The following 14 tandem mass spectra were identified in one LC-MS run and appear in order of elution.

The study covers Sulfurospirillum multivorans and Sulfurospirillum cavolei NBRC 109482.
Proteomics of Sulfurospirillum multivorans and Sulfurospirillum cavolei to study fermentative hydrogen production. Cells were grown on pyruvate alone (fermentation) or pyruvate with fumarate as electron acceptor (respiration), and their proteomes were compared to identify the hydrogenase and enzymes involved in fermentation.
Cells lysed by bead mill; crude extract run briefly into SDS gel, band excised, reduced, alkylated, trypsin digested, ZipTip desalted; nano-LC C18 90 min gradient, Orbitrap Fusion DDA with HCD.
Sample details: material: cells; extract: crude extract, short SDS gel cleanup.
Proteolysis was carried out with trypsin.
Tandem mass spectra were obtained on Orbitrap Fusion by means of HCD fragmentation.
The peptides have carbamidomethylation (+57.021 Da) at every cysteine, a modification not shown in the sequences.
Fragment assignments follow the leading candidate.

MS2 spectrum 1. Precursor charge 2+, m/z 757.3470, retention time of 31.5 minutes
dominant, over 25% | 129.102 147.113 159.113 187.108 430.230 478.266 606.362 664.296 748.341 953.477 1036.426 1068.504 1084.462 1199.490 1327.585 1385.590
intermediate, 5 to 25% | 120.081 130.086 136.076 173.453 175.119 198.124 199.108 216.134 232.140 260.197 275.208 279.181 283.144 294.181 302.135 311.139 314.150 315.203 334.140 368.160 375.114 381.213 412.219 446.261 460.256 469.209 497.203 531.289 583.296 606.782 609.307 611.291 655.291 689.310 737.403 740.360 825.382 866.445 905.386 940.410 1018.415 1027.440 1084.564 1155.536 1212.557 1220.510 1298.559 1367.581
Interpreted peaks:
m/z 147.113: y1
m/z 275.208: y2
m/z 606.362: y5
m/z 737.403: y6
m/z 866.445: y7
m/z 953.477: y8
m/z 1068.504: y9
m/z 1155.536: y10
m/z 1212.557: y11
m/z 606.782: y11++
m/z 1327.585: y12
m/z 664.296: y12++
m/z 187.108: b2
m/z 302.135: b3
m/z 1367.581: b13
m/z 129.102: y1-H2O
m/z 130.086: y1-NH3
m/z 655.291: y12-H2O++
m/z 159.113: a2
m/z 748.341: precursor-H2O++
m/z 375.114: internal-DGSD
m/z 460.256: internal-PSFK
m/z 120.081: immonium F
Candidate: SVDGSDSEMPSFKK
Assignment confidence: 99%

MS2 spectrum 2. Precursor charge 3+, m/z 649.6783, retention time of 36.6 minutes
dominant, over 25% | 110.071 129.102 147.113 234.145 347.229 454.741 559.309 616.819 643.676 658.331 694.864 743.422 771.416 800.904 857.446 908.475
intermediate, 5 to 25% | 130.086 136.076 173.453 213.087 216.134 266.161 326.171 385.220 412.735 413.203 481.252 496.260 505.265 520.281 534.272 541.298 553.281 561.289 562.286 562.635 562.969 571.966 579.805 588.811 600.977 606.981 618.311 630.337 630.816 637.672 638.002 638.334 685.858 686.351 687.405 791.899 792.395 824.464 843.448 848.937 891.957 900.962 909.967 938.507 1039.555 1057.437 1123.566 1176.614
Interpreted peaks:
m/z 147.113: y1
m/z 234.145: y2
m/z 347.229: y3
m/z 559.309: y5
m/z 687.405: y6
m/z 824.464: y7
m/z 412.735: y7++
m/z 938.507: y8
m/z 1039.555: y9
m/z 520.281: y9++
m/z 1176.614: y10
m/z 588.811: y10++
m/z 385.220: b3
m/z 658.331: b5
m/z 771.416: b6
m/z 908.475: b7
m/z 454.741: b7++
m/z 505.265: b8++
m/z 1123.566: b9
m/z 562.286: b9++
m/z 630.816: b10++
m/z 694.864: b11++
m/z 800.904: b13++
m/z 857.446: b14++
m/z 900.962: b15++
m/z 129.102: y1-H2O
m/z 130.086: y1-NH3
m/z 216.134: y2-H2O
m/z 541.298: y5-H2O
m/z 579.805: y10-H2O++
m/z 496.260: b8-H2O++
m/z 553.281: b9-H2O++
m/z 685.858: b11-H2O++
m/z 686.351: b11-NH3++
m/z 791.899: b13-H2O++
m/z 792.395: b13-NH3++
m/z 848.937: b14-NH3++
m/z 891.957: b15-H2O++
m/z 630.337: a5
m/z 743.422: a6
m/z 643.676: precursor-H2O+++
m/z 213.087: internal-PD
m/z 266.161: internal-HK
m/z 326.171: internal-PDI
m/z 413.203: internal-PDIS
m/z 481.252: internal-TNHK
m/z 110.071: immonium H
Candidate: RVESWIHTNHKPDISK
Assignment confidence: 99%

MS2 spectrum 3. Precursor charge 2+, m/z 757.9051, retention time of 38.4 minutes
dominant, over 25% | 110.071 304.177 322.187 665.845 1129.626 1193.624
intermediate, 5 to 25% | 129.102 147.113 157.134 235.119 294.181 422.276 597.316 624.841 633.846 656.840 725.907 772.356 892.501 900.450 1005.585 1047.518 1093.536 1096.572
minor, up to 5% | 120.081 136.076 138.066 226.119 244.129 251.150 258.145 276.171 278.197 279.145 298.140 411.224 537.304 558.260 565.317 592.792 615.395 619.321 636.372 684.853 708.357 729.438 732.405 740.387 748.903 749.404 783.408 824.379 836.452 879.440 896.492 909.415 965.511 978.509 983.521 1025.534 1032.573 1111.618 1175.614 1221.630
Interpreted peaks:
m/z 147.113: y1
m/z 294.181: y2
m/z 422.276: y3
m/z 537.304: y4
m/z 636.372: y5
m/z 783.408: y6
m/z 896.492: y7
m/z 1025.534: y8
m/z 1096.572: y9
m/z 1193.624: y10
m/z 597.316: y10++
m/z 665.845: y11++
m/z 322.187: b3
m/z 619.321: b6
m/z 732.405: b7
m/z 879.440: b8
m/z 978.509: b9
m/z 1093.536: b10
m/z 1221.630: b11
m/z 684.853: b12++
m/z 129.102: y1-H2O
m/z 276.171: y2-H2O
m/z 1032.573: y9-CH4SO
m/z 1129.626: y10-CH4SO
m/z 1175.614: y10-H2O
m/z 565.317: y10-CH4SO++
m/z 633.846: y11-CH4SO++
m/z 656.840: y11-H2O++
m/z 304.177: b3-H2O
m/z 157.134: a2
m/z 725.907: precursor-CH4SO++
m/z 748.903: precursor-H2O++
m/z 235.119: internal-HP
m/z 244.129: internal-DK
m/z 251.150: internal-IH
m/z 298.140: internal-PAE
m/z 411.224: internal-PAEL
m/z 558.260: internal-PAELM(ox)
m/z 110.071: immonium H
m/z 120.081: immonium F
m/z 749.404: precursor-H2O++ 13C
Candidate: AIHPAELM(ox)VDKFK
Assignment confidence: 99%

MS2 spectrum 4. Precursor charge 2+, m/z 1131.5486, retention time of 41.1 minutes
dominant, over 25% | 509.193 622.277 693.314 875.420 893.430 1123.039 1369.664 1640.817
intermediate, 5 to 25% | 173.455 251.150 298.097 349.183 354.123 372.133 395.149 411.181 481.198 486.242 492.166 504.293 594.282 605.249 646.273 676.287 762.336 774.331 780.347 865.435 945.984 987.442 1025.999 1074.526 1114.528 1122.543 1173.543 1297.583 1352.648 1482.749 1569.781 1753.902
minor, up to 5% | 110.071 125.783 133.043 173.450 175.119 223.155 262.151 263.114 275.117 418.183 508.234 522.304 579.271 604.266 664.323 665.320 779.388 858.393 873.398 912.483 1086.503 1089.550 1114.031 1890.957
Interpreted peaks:
m/z 175.119: y1
m/z 262.151: y2
m/z 349.183: y3
m/z 486.242: y4
m/z 646.273: y5
m/z 774.331: y6
m/z 873.398: y7
m/z 987.442: y8
m/z 1086.503: y9
m/z 1173.543: y10
m/z 1369.664: y12
m/z 1482.749: y13
m/z 1569.781: y14
m/z 1640.817: y15
m/z 1753.902: y16
m/z 1890.957: y17
m/z 945.984: y17++
m/z 1025.999: y18++
m/z 1074.526: y19++
m/z 372.133: b3
m/z 509.193: b4
m/z 622.277: b5
m/z 693.314: b6
m/z 780.347: b7
m/z 893.430: b8
m/z 1089.550: b10
m/z 1352.648: y12-NH3
m/z 354.123: b3-H2O
m/z 492.166: b4-NH3
m/z 604.266: b5-H2O
m/z 605.249: b5-NH3
m/z 676.287: b6-NH3
m/z 762.336: b7-H2O
m/z 875.420: b8-H2O
m/z 481.198: a4
m/z 594.282: a5
m/z 665.320: a6
m/z 865.435: a8
m/z 1122.543: precursor-H2O++
m/z 1123.039: precursor-NH3++
m/z 223.155: internal-HI-CO
m/z 251.150: internal-HI
m/z 298.097: internal-CH
m/z 395.149: internal-PCH
m/z 411.181: internal-CHI
m/z 508.234: internal-PCHI
m/z 579.271: internal-PCHIA
m/z 110.071: immonium H
m/z 133.043: immonium C(cam)
Candidate: NPCHIASLPVSVNVQCHSSR
Assignment confidence: 99%

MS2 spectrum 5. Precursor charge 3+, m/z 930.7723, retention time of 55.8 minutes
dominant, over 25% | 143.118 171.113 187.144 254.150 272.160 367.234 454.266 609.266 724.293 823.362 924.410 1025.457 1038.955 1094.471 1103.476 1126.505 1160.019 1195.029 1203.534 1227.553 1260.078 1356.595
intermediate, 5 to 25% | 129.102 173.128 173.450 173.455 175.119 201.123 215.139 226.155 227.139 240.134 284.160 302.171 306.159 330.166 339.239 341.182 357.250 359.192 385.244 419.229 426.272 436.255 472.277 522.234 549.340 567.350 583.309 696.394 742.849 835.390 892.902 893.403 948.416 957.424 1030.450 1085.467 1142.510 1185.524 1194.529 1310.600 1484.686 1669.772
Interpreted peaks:
m/z 175.119: y1
m/z 306.159: y2
m/z 522.234: y4
m/z 609.266: y5
m/z 724.293: y6
m/z 823.362: y7
m/z 924.410: y8
m/z 1025.457: y9
m/z 1126.505: y10
m/z 1227.553: y11
m/z 1356.595: y12
m/z 1484.686: y13
m/z 742.849: y13++
m/z 1669.772: y15
m/z 835.390: y15++
m/z 892.902: y16++
m/z 957.424: y17++
m/z 1038.955: y18++
m/z 1103.476: y19++
m/z 1160.019: y20++
m/z 1203.534: y21++
m/z 1260.078: y22++
m/z 1310.600: y23++
m/z 171.113: b2
m/z 272.160: b3
m/z 385.244: b4
m/z 472.277: b5
m/z 948.416: y17-H2O++
m/z 1030.450: y18-NH3++
m/z 1094.471: y19-H2O++
m/z 1194.529: y21-H2O++
m/z 1195.029: y21-NH3++
m/z 254.150: b3-H2O
m/z 367.234: b4-H2O
m/z 454.266: b5-H2O
m/z 567.350: b6-H2O
m/z 696.394: b7-H2O
m/z 143.118: a2
m/z 357.250: a4
m/z 173.128: internal-LS-CO
m/z 187.144: internal-LT-CO
m/z 201.123: internal-LS
m/z 215.139: internal-LT
m/z 284.160: internal-TLS-H2O
m/z 302.171: internal-TLS
m/z 330.166: internal-SLE
m/z 341.182: internal-KET-H2O
m/z 359.192: internal-KET
m/z 893.403: y16++ 13C
Candidate: GLTLSLEYEDGQKETTTTVDSSEMR
Assignment confidence: 99%

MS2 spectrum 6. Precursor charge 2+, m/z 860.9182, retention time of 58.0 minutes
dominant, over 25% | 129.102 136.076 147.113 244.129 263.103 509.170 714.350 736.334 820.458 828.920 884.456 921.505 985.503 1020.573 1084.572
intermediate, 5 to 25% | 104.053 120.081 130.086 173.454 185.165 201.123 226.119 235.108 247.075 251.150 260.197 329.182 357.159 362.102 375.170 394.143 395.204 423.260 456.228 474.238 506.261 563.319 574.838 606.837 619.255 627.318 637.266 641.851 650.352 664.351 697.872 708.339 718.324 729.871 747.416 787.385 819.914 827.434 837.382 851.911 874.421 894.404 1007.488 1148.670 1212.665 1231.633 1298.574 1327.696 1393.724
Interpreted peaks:
m/z 147.113: y1
m/z 260.197: y2
m/z 423.260: y3
m/z 627.318: y5
m/z 714.350: y6
m/z 827.434: y7
m/z 884.456: y8
m/z 985.503: y9
m/z 1084.572: y10
m/z 1212.665: y11
m/z 606.837: y11++
m/z 1327.696: y12
m/z 664.351: y12++
m/z 729.871: y13++
m/z 787.385: y14++
m/z 263.103: b2
m/z 394.143: b3
m/z 509.170: b4
m/z 637.266: b5
m/z 736.334: b6
m/z 837.382: b7
m/z 894.404: b8
m/z 1007.488: b9
m/z 1298.574: b12
m/z 129.102: y1-H2O
m/z 130.086: y1-NH3
m/z 563.319: y5-CH4SO
m/z 650.352: y6-CH4SO
m/z 820.458: y8-CH4SO
m/z 921.505: y9-CH4SO
m/z 1020.573: y10-CH4SO
m/z 1148.670: y11-CH4SO
m/z 574.838: y11-CH4SO++
m/z 697.872: y13-CH4SO++
m/z 619.255: b5-H2O
m/z 718.324: b6-H2O
m/z 235.108: a2
m/z 708.339: a6
m/z 828.920: precursor-CH4SO++
m/z 851.911: precursor-H2O++
m/z 201.123: internal-VT
m/z 244.129: internal-DK
m/z 247.075: internal-DM
m/z 362.102: internal-DMD
m/z 375.170: internal-MDK
m/z 474.238: internal-MDKV
m/z 104.053: immonium M
m/z 120.081: immonium F
m/z 136.076: immonium Y
Candidate: FDMDKVTGISGM(ox)YLK
Assignment confidence: 99%

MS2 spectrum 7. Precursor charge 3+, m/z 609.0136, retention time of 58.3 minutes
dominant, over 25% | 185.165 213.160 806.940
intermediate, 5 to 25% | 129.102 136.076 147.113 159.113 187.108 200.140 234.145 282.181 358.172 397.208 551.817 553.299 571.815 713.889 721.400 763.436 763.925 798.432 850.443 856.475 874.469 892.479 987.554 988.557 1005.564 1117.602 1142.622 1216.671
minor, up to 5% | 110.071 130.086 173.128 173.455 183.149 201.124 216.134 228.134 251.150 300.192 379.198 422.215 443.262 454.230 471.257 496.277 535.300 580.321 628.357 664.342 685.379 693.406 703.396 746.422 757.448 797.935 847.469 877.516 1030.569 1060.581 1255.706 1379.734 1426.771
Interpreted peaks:
m/z 147.113: y1
m/z 234.145: y2
m/z 397.208: y3
m/z 496.277: y4
m/z 553.299: y5
m/z 763.436: y7
m/z 892.479: y8
m/z 1005.564: y9
m/z 1142.622: y10
m/z 571.815: y10++
m/z 1255.706: y11
m/z 628.357: y11++
m/z 685.379: y12++
m/z 1426.771: y13
m/z 713.889: y13++
m/z 806.940: y15++
m/z 856.475: y16++
m/z 213.160: b2
m/z 300.192: b3
m/z 129.102: y1-H2O
m/z 130.086: y1-NH3
m/z 216.134: y2-H2O
m/z 379.198: y3-H2O
m/z 874.469: y8-H2O
m/z 987.554: y9-H2O
m/z 797.935: y15-H2O++
m/z 798.432: y15-NH3++
m/z 847.469: y16-H2O++
m/z 282.181: b3-H2O
m/z 185.165: a2
m/z 159.113: internal-VS-CO
m/z 187.108: internal-VS
m/z 200.140: internal-NI-CO
m/z 228.134: internal-NI
m/z 251.150: internal-IH
m/z 358.172: internal-SVGN
m/z 422.215: internal-GNIH
m/z 110.071: immonium H
m/z 136.076: immonium Y
Candidate: LVSVGNIHIEPIGVYSK
Assignment confidence: 99%

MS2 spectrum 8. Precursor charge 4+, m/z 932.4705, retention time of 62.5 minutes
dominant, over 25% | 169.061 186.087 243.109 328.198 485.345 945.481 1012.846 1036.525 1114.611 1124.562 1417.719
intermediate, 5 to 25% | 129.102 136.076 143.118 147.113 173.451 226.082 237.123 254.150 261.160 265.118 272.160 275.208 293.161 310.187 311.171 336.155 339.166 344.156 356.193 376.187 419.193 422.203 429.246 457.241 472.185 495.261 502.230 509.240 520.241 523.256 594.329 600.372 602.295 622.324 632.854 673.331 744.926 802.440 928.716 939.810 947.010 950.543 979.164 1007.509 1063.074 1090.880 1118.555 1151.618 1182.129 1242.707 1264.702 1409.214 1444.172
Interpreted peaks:
m/z 147.113: y1
m/z 275.208: y2
m/z 485.345: y4
m/z 600.372: y5
m/z 950.543: y9
m/z 1151.618: y11
m/z 1264.702: y12
m/z 632.854: y12++
m/z 1063.074: y21++
m/z 1182.129: y23++
m/z 1417.719: y28++
m/z 945.481: y28+++
m/z 979.164: y29+++
m/z 1012.846: y30+++
m/z 1036.525: y31+++
m/z 1090.880: y32+++
m/z 1124.562: y33+++
m/z 186.087: b2
m/z 243.109: b3
m/z 356.193: b4
m/z 457.241: b5
m/z 129.102: y1-H2O
m/z 1409.214: y28-NH3++
m/z 169.061: b2-NH3
m/z 226.082: b3-NH3
m/z 339.166: b4-NH3
m/z 602.295: b6-H2O
m/z 673.331: b7-H2O
m/z 328.198: a4
m/z 429.246: a5
m/z 237.123: internal-TY-CO
m/z 254.150: internal-GIT-H2O
m/z 265.118: internal-TY
m/z 272.160: internal-GIT
m/z 336.155: internal-TYA
m/z 472.185: internal-PMGAD
m/z 136.076: immonium Y
Candidate: GQGITYATTPMGADHTAGYAVATNILNSGGHVDPLKK
Assignment confidence: 90%

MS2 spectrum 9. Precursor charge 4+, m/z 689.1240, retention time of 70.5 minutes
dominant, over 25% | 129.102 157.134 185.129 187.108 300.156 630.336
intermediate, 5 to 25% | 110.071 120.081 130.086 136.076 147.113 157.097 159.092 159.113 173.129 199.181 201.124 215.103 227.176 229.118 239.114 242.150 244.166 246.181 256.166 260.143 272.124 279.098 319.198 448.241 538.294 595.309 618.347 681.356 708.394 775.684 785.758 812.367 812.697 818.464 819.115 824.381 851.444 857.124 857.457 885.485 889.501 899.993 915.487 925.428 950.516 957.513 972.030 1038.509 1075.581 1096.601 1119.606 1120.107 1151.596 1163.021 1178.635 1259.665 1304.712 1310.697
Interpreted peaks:
m/z 147.113: y1
m/z 246.181: y2
m/z 618.347: y5
m/z 818.464: y7
m/z 889.501: y8
m/z 1075.581: y9
m/z 538.294: y9++
m/z 1259.665: y11
m/z 630.336: y11++
m/z 851.444: y15++
m/z 915.487: y16++
m/z 972.030: y17++
m/z 785.758: y22+++
m/z 857.124: y24+++
m/z 185.129: b2
m/z 300.156: b3
m/z 129.102: y1-H2O
m/z 130.086: y1-NH3
m/z 157.134: a2
m/z 157.097: internal-VG
m/z 173.129: internal-SL-CO
m/z 187.108: internal-DV-CO
m/z 199.181: internal-LI-CO
m/z 201.124: internal-SL
m/z 215.103: internal-DV
m/z 227.176: internal-LI
m/z 229.118: internal-ID
m/z 272.124: internal-DVG
m/z 159.092: immonium W
m/z 857.457: y24+++ 13C
Candidate: AIDVGANGLIKVEVDPSWASLKDEVK
Assignment confidence: 99%

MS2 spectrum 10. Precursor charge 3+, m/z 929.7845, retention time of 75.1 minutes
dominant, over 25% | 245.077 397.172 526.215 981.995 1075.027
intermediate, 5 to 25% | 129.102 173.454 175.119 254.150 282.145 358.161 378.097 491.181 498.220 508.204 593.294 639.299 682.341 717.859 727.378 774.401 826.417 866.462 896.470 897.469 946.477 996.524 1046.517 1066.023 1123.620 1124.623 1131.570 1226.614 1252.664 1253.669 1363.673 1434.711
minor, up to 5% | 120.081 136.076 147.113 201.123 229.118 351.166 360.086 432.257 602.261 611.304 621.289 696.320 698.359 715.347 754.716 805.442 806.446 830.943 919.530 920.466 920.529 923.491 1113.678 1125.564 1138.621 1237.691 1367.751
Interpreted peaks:
m/z 175.119: y1
m/z 432.257: y4
m/z 698.359: y6
m/z 826.417: y8
m/z 996.524: y10
m/z 1125.564: y11
m/z 1226.614: y12
m/z 1363.673: y13
m/z 682.341: y13++
m/z 1434.711: y14
m/z 717.859: y14++
m/z 774.401: y15++
m/z 830.943: y16++
m/z 866.462: y17++
m/z 946.477: y18++
m/z 981.995: y19++
m/z 1046.517: y20++
m/z 1075.027: y21++
m/z 1131.570: y22++
m/z 282.145: b3
m/z 397.172: b4
m/z 526.215: b5
m/z 639.299: b6
m/z 696.320: b7
m/z 1066.023: y21-H2O++
m/z 508.204: b5-H2O
m/z 621.289: b6-H2O
m/z 254.150: a3
m/z 498.220: a5
m/z 611.304: a6
m/z 201.123: internal-ID-CO
m/z 229.118: internal-ID
m/z 245.077: internal-DE
m/z 358.161: internal-IDE
Candidate: (pyro)-QGIDEIGEACALLAHTEGLGAHEASVR
Assignment confidence: 99%

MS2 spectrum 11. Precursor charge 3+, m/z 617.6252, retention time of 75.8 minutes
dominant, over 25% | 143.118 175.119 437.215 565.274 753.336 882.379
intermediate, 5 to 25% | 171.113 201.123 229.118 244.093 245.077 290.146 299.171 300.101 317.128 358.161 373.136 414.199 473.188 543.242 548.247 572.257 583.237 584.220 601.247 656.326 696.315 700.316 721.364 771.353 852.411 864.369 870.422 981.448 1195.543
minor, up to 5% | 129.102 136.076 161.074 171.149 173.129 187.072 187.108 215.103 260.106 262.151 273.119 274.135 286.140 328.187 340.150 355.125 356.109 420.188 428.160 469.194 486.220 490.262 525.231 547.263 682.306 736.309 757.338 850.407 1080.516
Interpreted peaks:
m/z 175.119: y1
m/z 290.146: y2
m/z 437.215: y3
m/z 565.274: y4
m/z 696.315: y5
m/z 753.336: y6
m/z 882.379: y7
m/z 981.448: y8
m/z 1080.516: y9
m/z 1195.543: y10
m/z 171.113: b2
m/z 299.171: b3
m/z 414.199: b4
m/z 543.242: b5
m/z 656.326: b6
m/z 771.353: b7
m/z 870.422: b8
m/z 273.119: y2-NH3
m/z 420.188: y3-NH3
m/z 547.263: y4-H2O
m/z 548.247: y4-NH3
m/z 274.135: y4-H2O++
m/z 340.150: y5-NH3++
m/z 736.309: y6-NH3
m/z 864.369: y7-H2O
m/z 525.231: b5-H2O
m/z 852.411: b8-H2O
m/z 143.118: a2
m/z 187.072: internal-EG
m/z 187.108: internal-DV-CO
m/z 201.123: internal-LD-CO
m/z 215.103: internal-DV
m/z 229.118: internal-LD
m/z 244.093: internal-QD
m/z 245.077: internal-DE
m/z 260.106: internal-MQ
m/z 286.140: internal-VEG
m/z 317.128: internal-GMQ
m/z 328.187: internal-LDV
m/z 355.125: internal-QDE-H2O
m/z 358.161: internal-DEL
m/z 373.136: internal-QDE
m/z 473.188: internal-DELD
m/z 486.220: internal-IQDE
Candidate: GIQDELDVVEGMQFDR
Assignment confidence: 99%

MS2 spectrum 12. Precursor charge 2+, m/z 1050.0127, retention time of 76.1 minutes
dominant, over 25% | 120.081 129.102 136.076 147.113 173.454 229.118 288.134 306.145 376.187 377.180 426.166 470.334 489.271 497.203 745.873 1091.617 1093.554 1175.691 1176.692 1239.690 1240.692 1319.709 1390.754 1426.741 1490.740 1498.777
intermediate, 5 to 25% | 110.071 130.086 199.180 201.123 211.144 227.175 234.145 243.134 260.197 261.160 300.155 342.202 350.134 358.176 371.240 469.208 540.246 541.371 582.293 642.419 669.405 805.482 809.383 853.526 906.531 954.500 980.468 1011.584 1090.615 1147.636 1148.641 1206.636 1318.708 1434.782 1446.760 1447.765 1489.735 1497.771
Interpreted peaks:
m/z 147.113: y1
m/z 234.145: y2
m/z 1489.735: y13
m/z 426.166: b3
m/z 497.203: b4
m/z 129.102: y1-H2O
m/z 130.086: y1-NH3
m/z 469.208: a4
m/z 110.071: immonium H
m/z 120.081: immonium F
m/z 136.076: immonium Y
Candidate: FYDALPDIVAHYM(ox)AEISK
Assignment confidence: 90%

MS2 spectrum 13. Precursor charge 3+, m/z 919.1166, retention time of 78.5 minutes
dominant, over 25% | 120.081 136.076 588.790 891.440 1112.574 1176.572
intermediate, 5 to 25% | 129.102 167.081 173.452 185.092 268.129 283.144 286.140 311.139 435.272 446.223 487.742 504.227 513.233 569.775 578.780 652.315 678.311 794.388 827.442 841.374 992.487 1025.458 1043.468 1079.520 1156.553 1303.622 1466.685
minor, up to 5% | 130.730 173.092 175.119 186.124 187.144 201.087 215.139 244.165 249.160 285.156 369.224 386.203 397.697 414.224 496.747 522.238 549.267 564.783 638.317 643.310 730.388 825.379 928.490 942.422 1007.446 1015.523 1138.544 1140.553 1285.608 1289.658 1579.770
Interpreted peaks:
m/z 175.119: y1
m/z 435.272: y3
m/z 794.388: y6
m/z 397.697: y6++
m/z 891.440: y7
m/z 446.223: y7++
m/z 992.487: y8
m/z 496.747: y8++
m/z 1079.520: y9
m/z 1176.572: y10
m/z 588.790: y10++
m/z 1289.658: y11
m/z 201.087: b2
m/z 386.203: b4
m/z 549.267: b5
m/z 678.311: b6
m/z 841.374: b7
m/z 942.422: b8
m/z 1043.468: b9
m/z 522.238: b9++
m/z 1156.553: b10
m/z 578.780: b10++
m/z 1303.622: b11
m/z 652.315: b11++
m/z 1466.685: b12
m/z 1579.770: b13
m/z 730.388: y6-CH4SO
m/z 827.442: y7-CH4SO
m/z 414.224: y7-CH4SO++
m/z 928.490: y8-CH4SO
m/z 487.742: y8-H2O++
m/z 1015.523: y9-CH4SO
m/z 1112.574: y10-CH4SO
m/z 185.092: b4-NH3++
m/z 1025.458: b9-H2O
m/z 513.233: b9-H2O++
m/z 1138.544: b10-H2O
m/z 569.775: b10-H2O++
m/z 1285.608: b11-H2O
m/z 643.310: b11-H2O++
m/z 173.092: a2
m/z 186.124: internal-GK
m/z 187.144: internal-TL-CO
m/z 215.139: internal-TL
m/z 268.129: internal-PST-H2O
m/z 283.144: internal-FY-CO
m/z 286.140: internal-PST
m/z 311.139: internal-FY
m/z 120.081: immonium F
m/z 136.076: immonium Y
Candidate: AEGKYEYTTLFYIPSTPPM(ox)DLFR
Assignment confidence: 99%

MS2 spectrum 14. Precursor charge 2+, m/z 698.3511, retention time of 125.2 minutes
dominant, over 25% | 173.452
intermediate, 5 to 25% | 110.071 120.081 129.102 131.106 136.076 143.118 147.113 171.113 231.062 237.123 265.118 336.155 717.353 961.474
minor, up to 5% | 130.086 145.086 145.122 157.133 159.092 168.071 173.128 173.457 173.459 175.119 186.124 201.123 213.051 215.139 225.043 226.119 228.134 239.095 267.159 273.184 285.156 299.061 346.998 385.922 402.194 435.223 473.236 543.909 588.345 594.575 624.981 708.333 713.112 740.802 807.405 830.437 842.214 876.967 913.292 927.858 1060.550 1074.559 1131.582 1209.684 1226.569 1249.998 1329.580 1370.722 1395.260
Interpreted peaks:
m/z 175.119: y1
m/z 717.353: y6
m/z 830.437: y7
m/z 961.474: y8
m/z 1060.550: y9
m/z 1131.582: y10
m/z 265.118: b2
m/z 336.155: b3
m/z 435.223: b4
m/z 237.123: a2
m/z 136.076: immonium Y
Candidate: TYAVMIGEDIQR
Assignment confidence: 99%